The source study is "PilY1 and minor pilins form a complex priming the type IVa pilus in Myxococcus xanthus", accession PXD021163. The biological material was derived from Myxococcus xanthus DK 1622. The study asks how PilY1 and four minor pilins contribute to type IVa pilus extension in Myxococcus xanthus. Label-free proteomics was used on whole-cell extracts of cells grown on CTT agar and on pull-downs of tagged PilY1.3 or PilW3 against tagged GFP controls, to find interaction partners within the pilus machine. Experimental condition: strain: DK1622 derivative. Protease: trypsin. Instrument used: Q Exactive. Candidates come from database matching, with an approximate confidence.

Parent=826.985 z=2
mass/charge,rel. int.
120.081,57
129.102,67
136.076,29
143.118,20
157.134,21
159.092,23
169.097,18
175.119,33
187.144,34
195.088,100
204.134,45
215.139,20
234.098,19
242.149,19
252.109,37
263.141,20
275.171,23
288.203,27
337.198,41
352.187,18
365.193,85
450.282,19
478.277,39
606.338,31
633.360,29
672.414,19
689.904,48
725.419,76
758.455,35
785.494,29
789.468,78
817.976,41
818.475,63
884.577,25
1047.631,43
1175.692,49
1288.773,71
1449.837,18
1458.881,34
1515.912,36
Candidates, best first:
  HGGILQYVLRQLAKG - 99%
Modifications: none; Molecular formula: C75H125N23O19; Theoretical neutral mass: 1651.9522 Da; Bonds covered: 13 of 14; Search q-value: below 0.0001; Source protein: Aconitate hydratase (acnA, Q1DCK3); Protein positions: 895-909; Species: Myxococcus xanthus; Observed mass: 1651.955 Da; Order taken from the database: R10-Q11
Ions assigned: 204.13 = y(2), 275.17 = y(3), 672.41 = y(6), 785.49 = y(7), 884.58 = y(8), 1047.63 = y(9), 1175.69 = y(10), 1288.77 = y(11), 1458.88 = y(13), 1515.91 = y(14), 758.46 = y(14)++, 195.09 = b(2), 252.11 = b(3), 365.19 = b(4), 478.28 = b(5), 606.34 = b(6), 633.36 = b(11)++, 689.90 = b(12)++, 1449.84 = b(13), 725.42 = b(13)++, 789.47 = b(14)++, 234.10 = b(3)-H2O, 337.20 = a(4), 450.28 = a(5), 817.98 = precursor-H2O++, 818.48 = precursor-NH3++, 242.15 = int LQ, 263.14 = int YV, 136.08 = imm. Y